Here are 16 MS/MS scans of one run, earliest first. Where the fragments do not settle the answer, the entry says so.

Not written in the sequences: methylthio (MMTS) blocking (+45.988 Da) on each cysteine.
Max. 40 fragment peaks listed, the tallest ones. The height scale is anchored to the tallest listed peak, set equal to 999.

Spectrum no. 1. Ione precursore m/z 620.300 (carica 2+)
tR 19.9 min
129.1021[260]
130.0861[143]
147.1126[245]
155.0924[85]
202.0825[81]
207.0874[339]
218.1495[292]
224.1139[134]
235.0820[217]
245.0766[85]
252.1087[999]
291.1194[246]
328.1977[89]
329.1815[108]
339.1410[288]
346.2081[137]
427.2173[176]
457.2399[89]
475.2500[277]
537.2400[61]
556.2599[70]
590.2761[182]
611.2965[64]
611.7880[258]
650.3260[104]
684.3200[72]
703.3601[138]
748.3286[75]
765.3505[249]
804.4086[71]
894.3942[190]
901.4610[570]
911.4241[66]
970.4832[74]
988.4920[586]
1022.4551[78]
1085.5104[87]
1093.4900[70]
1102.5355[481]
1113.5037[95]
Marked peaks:
252.1087  b2
988.4920  y9
901.4610  y8
1102.5355  y10
218.1495  y2
339.1410  b3
475.2500  y4
129.1021  y1-H2O
611.7880  precursor-NH3++
765.3505  b7
147.1126  y1
235.0820  b2-NH3
894.3942  b8
590.2761  y5
427.2173  PTLD internal
130.0861  y1-NH3
703.3601  y6
346.2081  y3
224.1139  a2
329.1815  y3-NH3
650.3260  b6
328.1977  y3-H2O
457.2399  y4-H2O
1085.5104  y10-NH3
245.0766  DE internal
202.0825  NS internal
1022.4551  b9
748.3286  b7-NH3
970.4832  y9-H2O
684.3200  PTLDEQ internal
804.4086  y7
556.2599  PTLDE internal
1093.4900  b10
611.2965  precursor-H2O++
537.2400  b5
ID: HNSPTLDEQAK
Estimated confidence: firm, 99%
Formula: C51H82N16O20
Intensity explained: 90%
Backbone bonds with an ion: 10 of 10
Order taken from the database: none

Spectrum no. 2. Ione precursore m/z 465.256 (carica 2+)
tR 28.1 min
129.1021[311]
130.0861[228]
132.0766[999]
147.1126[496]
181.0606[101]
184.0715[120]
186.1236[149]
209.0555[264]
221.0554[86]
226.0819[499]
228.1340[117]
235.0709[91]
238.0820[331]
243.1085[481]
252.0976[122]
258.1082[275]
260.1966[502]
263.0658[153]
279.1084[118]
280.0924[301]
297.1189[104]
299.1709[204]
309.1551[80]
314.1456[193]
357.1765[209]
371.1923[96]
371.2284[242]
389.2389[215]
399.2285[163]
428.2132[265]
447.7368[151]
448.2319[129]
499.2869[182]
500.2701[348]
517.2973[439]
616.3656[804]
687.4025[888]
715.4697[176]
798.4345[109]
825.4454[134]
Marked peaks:
687.4025  y6
616.3656  y5
260.1966  y2
226.0819  b2-NH3
147.1126  y1
243.1085  b2
517.2973  y4
500.2701  y4-NH3
129.1021  y1-H2O
258.1082  QE internal
428.2132  AVQE internal
371.2284  y3-H2O
130.0861  y1-NH3
389.2389  y3
357.1765  VQE internal
299.1709  QAV internal
314.1456  b3
499.2869  y4-H2O
399.2285  y7-H2O++
228.1340  VQ internal
798.4345  y7-NH3
297.1189  b3-NH3
371.1923  QEL internal
ID: NQAVQELK
Estimated confidence: firm, 99%
Formula: C39H68N12O14
Intensity explained: 68%
Backbone bonds with an ion: 6 of 7
Order taken from the database: N1-Q2

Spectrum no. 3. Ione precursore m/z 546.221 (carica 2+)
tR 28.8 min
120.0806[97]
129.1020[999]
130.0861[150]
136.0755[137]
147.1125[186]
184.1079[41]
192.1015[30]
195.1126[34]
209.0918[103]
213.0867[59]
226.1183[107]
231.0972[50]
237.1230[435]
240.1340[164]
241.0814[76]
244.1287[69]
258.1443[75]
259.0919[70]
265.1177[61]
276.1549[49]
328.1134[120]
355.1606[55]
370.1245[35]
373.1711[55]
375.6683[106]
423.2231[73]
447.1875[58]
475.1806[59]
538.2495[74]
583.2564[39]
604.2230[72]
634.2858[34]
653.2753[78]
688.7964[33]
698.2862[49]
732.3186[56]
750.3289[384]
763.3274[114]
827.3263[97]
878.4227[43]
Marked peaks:
129.1020  y1-H2O
237.1230  a2
147.1125  y1
130.0861  y1-NH3
136.0755  immonium Y
763.3274  y7-CH4SO
827.3263  y7
265.1177  b2
698.2862  y6
583.2564  y5
634.2858  y6-CH4SO
ID: TYEDSM[Oxidation]AMK
Estimated confidence: fair, 65%
Runners-up: TYEDSMAM[Oxidation]K - speculative, 35%
Further peaks fit a co-eluting peptide: DKEEEEKPDDFEK (3+), giving b2 244.1287, y2 276.1549, b3 373.1711, y3 423.2231, y4 538.2495, y5 653.2753, y6 750.3289, y7 878.4227

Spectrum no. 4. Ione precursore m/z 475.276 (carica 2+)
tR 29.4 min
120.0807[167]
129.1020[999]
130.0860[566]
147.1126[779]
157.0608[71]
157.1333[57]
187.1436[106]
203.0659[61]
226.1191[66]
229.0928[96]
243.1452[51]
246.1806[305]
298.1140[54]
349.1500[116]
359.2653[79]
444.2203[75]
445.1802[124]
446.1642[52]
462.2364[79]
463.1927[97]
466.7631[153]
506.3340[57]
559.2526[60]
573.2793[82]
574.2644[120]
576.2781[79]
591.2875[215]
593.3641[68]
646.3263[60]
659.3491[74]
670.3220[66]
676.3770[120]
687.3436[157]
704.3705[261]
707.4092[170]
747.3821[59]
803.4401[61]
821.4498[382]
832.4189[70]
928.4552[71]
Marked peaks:
129.1020  y1-H2O
147.1126  y1
130.0860  y1-NH3
821.4498  y7
246.1806  y2
704.3705  b6
591.2875  b5
707.4092  y6
120.0807  immonium F
687.3436  b6-NH3
466.7631  precursor-NH3++
574.2644  b5-NH3
676.3770  a6
349.1500  NSF internal
463.1927  NNSF internal
229.0928  NN internal
573.2793  b5-H2O
359.2653  y3
462.2364  NSFL internal
444.2203  b4
593.3641  y5
226.1191  b2-NH3
803.4401  b7
506.3340  y4
243.1452  b2
ID: KNNSFLVK
Estimated confidence: firm, 99%
Formula: C43H72N12O12
Intensity explained: 83%
Backbone bonds with an ion: 7 of 7
Order taken from the database: none

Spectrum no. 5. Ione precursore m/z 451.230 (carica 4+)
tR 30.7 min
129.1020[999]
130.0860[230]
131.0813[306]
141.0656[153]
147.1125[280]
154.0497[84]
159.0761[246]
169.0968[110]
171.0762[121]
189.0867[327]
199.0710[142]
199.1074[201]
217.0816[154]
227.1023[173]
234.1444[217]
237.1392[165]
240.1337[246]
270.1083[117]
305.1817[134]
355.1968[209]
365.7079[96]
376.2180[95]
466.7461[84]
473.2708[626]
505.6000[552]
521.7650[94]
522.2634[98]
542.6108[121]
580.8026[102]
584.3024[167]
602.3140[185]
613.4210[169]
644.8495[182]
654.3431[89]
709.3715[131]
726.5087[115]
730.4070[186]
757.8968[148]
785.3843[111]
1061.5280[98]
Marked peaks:
129.1020  y1-H2O
473.2708  y5
505.6000  y14+++
189.0867  SE-CO internal
131.0813  a2
147.1125  y1
240.1337  PAA internal
159.0761  b2
130.0860  y1-NH3
234.1444  y2
355.1968  PEK internal
199.1074  EP-CO internal
730.4070  y7
602.3140  y6
644.8495  y12++
227.1023  EP internal
584.3024  y6-H2O
237.1392  y5++
217.0816  SE internal
141.0656  b2-H2O
757.8968  y14++
199.0710  SE-H2O internal
305.1817  y3
709.3715  y13++
270.1083  b3-H2O
169.0968  PA internal
580.8026  y11++
522.2634  y10-H2O++
1061.5280  y10
365.7079  y7++
376.2180  y4
654.3431  PEKVEA internal
466.7461  y9++
ID: ASEPEKVEAMKEPAASK
Estimated confidence: firm, 99%
Formula: C76H128N20O28S
Intensity explained: 90%
Backbone bonds with an ion: 14 of 16
Order taken from the database: A1-S2, A9-M10

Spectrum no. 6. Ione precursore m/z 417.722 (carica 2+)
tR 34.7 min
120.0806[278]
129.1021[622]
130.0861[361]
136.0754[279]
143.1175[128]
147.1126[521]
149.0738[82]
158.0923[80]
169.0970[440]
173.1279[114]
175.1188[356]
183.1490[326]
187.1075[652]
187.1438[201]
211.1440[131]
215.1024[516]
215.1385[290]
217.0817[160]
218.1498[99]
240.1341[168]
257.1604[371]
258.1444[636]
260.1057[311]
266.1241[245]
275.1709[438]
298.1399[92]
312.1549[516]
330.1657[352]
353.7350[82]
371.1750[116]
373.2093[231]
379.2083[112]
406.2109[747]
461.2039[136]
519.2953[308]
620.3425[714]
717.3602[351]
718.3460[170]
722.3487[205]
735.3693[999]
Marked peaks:
735.3693  y6
406.2109  y3
620.3425  y5
187.1075  a2
258.1444  y2-NH3
129.1021  y1-H2O
147.1126  y1
215.1024  b2
312.1549  DTL-H2O internal
275.1709  y2
257.1604  y2-H2O
130.0861  y1-NH3
330.1657  DTL internal
717.3602  y6-H2O
260.1057  MQ internal
519.2953  y4
215.1385  TL internal
187.1438  TL-CO internal
718.3460  y6-NH3
217.0817  DT internal
461.2039  DTLM internal
298.1399  b3-H2O
ID: VDTLMQK
Estimated confidence: firm, 99%
Formula: C35H63N9O12S
Intensity explained: 73%
Backbone bonds with an ion: 6 of 6
Order taken from the database: none

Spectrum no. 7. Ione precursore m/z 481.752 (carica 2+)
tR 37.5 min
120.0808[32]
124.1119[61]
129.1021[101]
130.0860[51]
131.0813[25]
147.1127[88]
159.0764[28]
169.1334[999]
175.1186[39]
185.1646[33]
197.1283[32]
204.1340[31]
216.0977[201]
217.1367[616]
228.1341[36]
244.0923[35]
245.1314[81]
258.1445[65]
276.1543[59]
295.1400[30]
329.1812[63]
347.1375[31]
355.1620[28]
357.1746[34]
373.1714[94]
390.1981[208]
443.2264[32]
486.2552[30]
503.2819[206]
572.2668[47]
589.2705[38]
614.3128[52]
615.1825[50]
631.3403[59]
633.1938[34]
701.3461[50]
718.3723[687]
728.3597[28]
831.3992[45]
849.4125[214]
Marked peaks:
718.3723  y6
217.1367  a2
849.4125  y7
390.1981  y3
503.2819  y4
216.0977  SQ internal
129.1021  y1-H2O
373.1714  y3-NH3
147.1127  y1
245.1314  b2
258.1445  y2-H2O
329.1812  SQL internal
276.1543  y2
631.3403  y5
614.3128  y5-NH3
130.0860  y1-NH3
701.3461  y6-NH3
831.3992  y7-H2O
228.1341  LN internal
244.0923  NE internal
357.1746  LNE internal
443.2264  SQLN internal
347.1375  MSQ internal
486.2552  y4-NH3
ID: LMSQLNEK
Estimated confidence: firm, 99%
Formula: C40H71N11O14S
Intensity explained: 67%
Backbone bonds with an ion: 7 of 7
Order taken from the database: none

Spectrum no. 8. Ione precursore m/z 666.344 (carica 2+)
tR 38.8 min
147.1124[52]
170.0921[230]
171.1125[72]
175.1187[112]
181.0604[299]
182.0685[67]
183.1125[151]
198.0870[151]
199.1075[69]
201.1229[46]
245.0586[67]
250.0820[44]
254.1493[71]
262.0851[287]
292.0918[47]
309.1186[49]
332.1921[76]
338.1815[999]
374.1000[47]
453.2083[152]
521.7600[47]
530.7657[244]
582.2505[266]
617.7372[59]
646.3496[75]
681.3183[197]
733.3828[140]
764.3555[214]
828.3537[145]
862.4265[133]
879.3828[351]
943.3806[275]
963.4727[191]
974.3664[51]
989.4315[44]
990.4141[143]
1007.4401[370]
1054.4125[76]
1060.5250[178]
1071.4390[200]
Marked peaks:
530.7657  y11++
963.4727  y10
1060.5250  y11
183.1125  b2-H2O
733.3828  y8
862.4265  y9
332.1921  y3
646.3496  y7
254.1493  b3-H2O
147.1124  y1
521.7600  y11-H2O++
201.1229  b2
ID: LSAPTESGTGVGQK
Estimated confidence: firm, 99%
Formula: C55H94N16O22
Intensity explained: 22%
Backbone bonds with an ion: 8 of 13
Order taken from the database: L1-S2, G8-V11, G12-Q13
Further peaks fit a co-eluting peptide: NM[Oxidation]QDM[Oxidation]VEDYR (2+), giving y1 175.1187, b2 262.0851, y2 338.1815, y3 453.2083, y4 582.2505, y5 681.3183, y6 828.3537, y7 943.3806, y8 1071.4390

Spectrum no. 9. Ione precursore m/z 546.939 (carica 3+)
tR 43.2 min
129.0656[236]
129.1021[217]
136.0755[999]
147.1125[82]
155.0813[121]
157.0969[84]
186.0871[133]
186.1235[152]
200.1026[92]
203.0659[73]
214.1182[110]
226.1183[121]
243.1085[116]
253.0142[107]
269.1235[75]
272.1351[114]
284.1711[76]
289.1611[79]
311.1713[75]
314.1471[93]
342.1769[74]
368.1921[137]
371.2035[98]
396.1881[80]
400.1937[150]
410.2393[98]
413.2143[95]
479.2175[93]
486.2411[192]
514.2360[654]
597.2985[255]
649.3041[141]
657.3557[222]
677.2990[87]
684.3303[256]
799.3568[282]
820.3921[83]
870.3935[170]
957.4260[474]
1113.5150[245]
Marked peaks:
957.4260  y9
799.3568  y7
684.3303  y6
597.2985  y5
1113.5150  y11
129.0656  b2
129.1021  y1-H2O
870.3935  y8
243.1085  GAN internal
371.2035  y3
413.2143  b5
479.2175  y9++
314.1471  b4
200.1026  b3
147.1125  y1
396.1881  b5-NH3
284.1711  y2
342.1769  GANV internal
ID: AGANVIGVSADSPESHK
Estimated confidence: firm, 99%
Formula: C68H111N21O26
Intensity explained: 43%
Backbone bonds with an ion: 13 of 16
Order taken from the database: A1-G2, G7-V8, P13-E14

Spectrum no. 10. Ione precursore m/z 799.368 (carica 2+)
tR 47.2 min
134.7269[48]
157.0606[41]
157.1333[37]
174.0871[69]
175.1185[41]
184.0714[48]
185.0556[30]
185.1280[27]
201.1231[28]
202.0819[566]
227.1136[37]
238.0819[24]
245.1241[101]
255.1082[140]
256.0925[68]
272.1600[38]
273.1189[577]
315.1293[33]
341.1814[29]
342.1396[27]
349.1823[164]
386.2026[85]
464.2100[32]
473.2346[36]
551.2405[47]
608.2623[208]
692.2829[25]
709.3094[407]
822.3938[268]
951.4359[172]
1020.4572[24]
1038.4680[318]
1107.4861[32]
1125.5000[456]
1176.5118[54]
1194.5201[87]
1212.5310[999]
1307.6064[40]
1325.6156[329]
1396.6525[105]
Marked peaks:
1212.5310  y12
273.1189  b3
202.0819  b2
1125.5000  y11
709.3094  y7
1325.6156  y13
1038.4680  y10
822.3938  y8
608.2623  y6
951.4359  y9
349.1823  y3
255.1082  b3-H2O
1396.6525  y14
245.1241  a3
1194.5201  y12-H2O
386.2026  b4
174.0871  a2
256.0925  b3-NH3
184.0714  b2-H2O
551.2405  y5
175.1185  y1
1307.6064  y13-H2O
272.1600  SAL internal
157.1333  AL-CO internal
473.2346  b5
464.2100  y4
1107.4861  y11-H2O
185.0556  b2-NH3
201.1231  LS internal
185.1280  AL internal
692.2829  y7-NH3
1020.4572  y10-H2O
ID: NSALSSSEITGSDSSR
Estimated confidence: firm, 99%
Formula: C61H104N20O30
Intensity explained: 95%
Backbone bonds with an ion: 13 of 15
Order taken from the database: N1-S2

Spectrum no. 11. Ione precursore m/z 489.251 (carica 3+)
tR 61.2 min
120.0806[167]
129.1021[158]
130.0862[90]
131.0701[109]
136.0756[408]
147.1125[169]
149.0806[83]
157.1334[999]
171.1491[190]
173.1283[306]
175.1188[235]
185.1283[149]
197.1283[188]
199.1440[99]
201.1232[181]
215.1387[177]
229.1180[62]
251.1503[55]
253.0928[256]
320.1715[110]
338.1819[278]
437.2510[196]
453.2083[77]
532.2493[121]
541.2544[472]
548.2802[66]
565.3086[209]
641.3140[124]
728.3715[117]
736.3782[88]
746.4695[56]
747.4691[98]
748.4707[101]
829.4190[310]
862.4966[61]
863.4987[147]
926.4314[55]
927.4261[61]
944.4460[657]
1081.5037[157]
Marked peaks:
157.1334  a2
944.4460  y7
541.2544  y8++
136.0756  immonium Y
829.4190  y6
173.1283  IS-CO internal
338.1819  y2
253.0928  HD internal
175.1188  y1
565.3086  y4
437.2510  y3
201.1232  IS internal
1081.5037  y8
185.1283  b2
641.3140  y10++
532.2493  y8-H2O++
728.3715  y5
320.1715  y2-H2O
453.2083  SLHD internal
548.2802  y4-NH3
927.4261  y7-NH3
251.1503  LH internal
926.4314  y7-H2O
ID: AISLHDTYQVYR
Estimated confidence: firm, 99%
Formula: C66H100N18O20
Intensity explained: 73%
Backbone bonds with an ion: 9 of 11
Order taken from the database: A1-I2, S3-L4

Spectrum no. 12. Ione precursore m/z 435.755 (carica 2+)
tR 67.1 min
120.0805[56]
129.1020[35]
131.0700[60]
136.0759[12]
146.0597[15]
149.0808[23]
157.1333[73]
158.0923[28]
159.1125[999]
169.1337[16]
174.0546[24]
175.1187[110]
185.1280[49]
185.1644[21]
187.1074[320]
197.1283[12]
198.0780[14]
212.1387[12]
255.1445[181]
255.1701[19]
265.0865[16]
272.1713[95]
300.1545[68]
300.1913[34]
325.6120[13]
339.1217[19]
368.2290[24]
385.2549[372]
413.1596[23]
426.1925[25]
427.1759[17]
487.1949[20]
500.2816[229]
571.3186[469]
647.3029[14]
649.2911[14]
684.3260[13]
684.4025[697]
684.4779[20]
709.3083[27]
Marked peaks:
159.1125  a2
684.4025  y6
571.3186  y5
385.2549  y3
187.1074  b2
500.2816  y4
255.1445  y2-NH3
175.1187  y1
272.1713  y2
157.1333  LA-CO internal
300.1545  LAD internal
185.1280  LA internal
300.1913  b3
158.0923  y1-NH3
368.2290  y3-NH3
ID: SVLADLPR
Estimated confidence: firm, 99%
Formula: C38H67N11O12
Intensity explained: 87%
Backbone bonds with an ion: 6 of 7
Order taken from the database: S1-V2

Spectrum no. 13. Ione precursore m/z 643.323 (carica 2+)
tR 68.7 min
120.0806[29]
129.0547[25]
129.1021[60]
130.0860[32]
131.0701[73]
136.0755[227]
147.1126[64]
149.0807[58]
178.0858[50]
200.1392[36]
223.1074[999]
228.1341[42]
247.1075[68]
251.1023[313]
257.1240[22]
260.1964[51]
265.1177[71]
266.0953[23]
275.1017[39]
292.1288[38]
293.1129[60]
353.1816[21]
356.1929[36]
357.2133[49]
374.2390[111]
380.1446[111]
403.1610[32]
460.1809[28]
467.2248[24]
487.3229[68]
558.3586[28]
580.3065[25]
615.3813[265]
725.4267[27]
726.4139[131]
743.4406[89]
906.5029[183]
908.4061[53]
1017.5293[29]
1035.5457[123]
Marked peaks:
223.1074  a2
251.1023  b2
615.3813  y6
136.0755  immonium Y
906.5029  y8
726.4139  y7-NH3
1035.5457  y9
374.2390  y3
380.1446  b3
743.4406  y7
265.1177  YE-CO internal
487.3229  y4
147.1126  y1
129.1021  y1-H2O
293.1129  YE internal
260.1964  y2
357.2133  y3-NH3
228.1341  LN internal
275.1017  YE-H2O internal
292.1288  YQ internal
200.1392  LN-CO internal
356.1929  GALN internal
130.0860  y1-NH3
1017.5293  y9-H2O
558.3586  y5
257.1240  QGA internal
ID: SYEYQGALNLK
Estimated confidence: firm, 99%
Formula: C58H88N14O19
Intensity explained: 86%
Backbone bonds with an ion: 9 of 10
Order taken from the database: S1-Y2

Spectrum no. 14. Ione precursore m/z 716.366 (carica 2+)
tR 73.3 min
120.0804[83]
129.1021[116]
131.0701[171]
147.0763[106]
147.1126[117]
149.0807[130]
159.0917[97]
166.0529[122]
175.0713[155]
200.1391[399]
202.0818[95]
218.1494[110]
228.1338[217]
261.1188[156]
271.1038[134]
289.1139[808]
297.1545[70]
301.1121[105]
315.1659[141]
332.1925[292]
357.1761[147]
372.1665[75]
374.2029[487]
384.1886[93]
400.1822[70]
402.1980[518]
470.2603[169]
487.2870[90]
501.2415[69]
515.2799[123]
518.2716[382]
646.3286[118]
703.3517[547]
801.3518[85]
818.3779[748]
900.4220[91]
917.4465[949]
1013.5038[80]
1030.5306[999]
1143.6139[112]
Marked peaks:
1030.5306  y9
917.4465  y8
289.1139  b3
818.3779  y7
703.3517  y6
402.1980  b4
374.2029  a4
200.1391  y2-H2O
518.2716  y4
332.1925  y3
228.1338  NI internal
261.1188  a3
175.0713  b2
315.1659  y3-NH3
271.1038  b3-H2O
515.2799  b5
646.3286  y5
147.1126  y1
129.1021  y1-H2O
1143.6139  y10
218.1494  y2
147.0763  a2
301.1121  DGQ internal
159.0917  immonium W
202.0818  SN internal
384.1886  b4-H2O
900.4220  y8-NH3
487.2870  a5
801.3518  y7-NH3
1013.5038  y9-NH3
372.1665  GQW internal
400.1822  VDGQ internal
501.2415  y4-NH3
ID: SSNILVDGQWNAK
Estimated confidence: firm, 99%
Formula: C62H98N18O21
Intensity explained: 91%
Backbone bonds with an ion: 11 of 12
Order taken from the database: none

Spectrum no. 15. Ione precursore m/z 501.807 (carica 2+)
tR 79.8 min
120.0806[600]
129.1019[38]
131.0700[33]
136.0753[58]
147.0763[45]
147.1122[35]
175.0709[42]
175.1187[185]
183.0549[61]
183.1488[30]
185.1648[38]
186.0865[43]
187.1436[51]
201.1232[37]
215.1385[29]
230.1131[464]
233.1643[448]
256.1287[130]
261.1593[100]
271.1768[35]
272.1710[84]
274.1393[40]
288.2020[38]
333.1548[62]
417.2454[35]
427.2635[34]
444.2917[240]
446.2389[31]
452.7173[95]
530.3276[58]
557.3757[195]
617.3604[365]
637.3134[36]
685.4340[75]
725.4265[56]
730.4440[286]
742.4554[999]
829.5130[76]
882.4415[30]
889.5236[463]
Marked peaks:
742.4554  y7
120.0806  immonium F
889.5236  y8
233.1643  a2
444.2917  y4
557.3757  y5
175.1187  y1
261.1593  b2
685.4340  y6
333.1548  FGQ internal
725.4265  y7-NH3
186.0865  GQ internal
288.2020  y2
271.1768  y2-NH3
427.2635  y4-NH3
446.2389  b4
ID: IFGQIGVIR
Estimated confidence: firm, 99%
Formula: C47H79N13O11
Intensity explained: 62%
Backbone bonds with an ion: 7 of 8
Order taken from the database: G6-V7
Further peaks fit a co-eluting peptide: SSVISLIER (2+), giving b2 175.0709, b3 274.1393, y3 417.2454, y4 530.3276, y5 617.3604, y6 730.4440, y7 829.5130

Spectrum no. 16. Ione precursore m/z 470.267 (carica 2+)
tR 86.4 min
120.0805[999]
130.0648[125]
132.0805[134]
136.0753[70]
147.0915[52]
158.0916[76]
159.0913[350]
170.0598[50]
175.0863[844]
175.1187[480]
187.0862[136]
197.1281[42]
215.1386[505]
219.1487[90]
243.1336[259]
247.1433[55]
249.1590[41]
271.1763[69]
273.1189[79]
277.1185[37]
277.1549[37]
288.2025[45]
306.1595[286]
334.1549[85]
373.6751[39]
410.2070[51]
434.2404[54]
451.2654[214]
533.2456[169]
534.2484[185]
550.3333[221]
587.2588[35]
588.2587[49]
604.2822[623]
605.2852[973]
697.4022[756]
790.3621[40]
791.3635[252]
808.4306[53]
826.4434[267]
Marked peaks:
120.0805  immonium F
697.4022  y5
215.1386  a2
175.1187  y1
826.4434  y6
243.1336  b2
550.3333  y4
451.2654  y3
219.1487  FV-CO internal
158.0916  y1-NH3
136.0753  immonium Y
271.1763  y2-NH3
247.1433  FV internal
434.2404  y3-NH3
808.4306  y6-H2O
410.2070  FVY internal
288.2025  y2
249.1590  YL-CO internal
277.1549  YL internal
277.1185  EF internal
ID: LEFVYLR
Estimated confidence: firm, 99%
Formula: C46H70N10O11
Intensity explained: 49%
Backbone bonds with an ion: 6 of 6
Order taken from the database: none

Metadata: Origin (species): Marchantia polymorpha. Protease for the digest: trypsin. The instrument in this experiment was Orbitrap Exploris 480; ions were fragmented by HCD.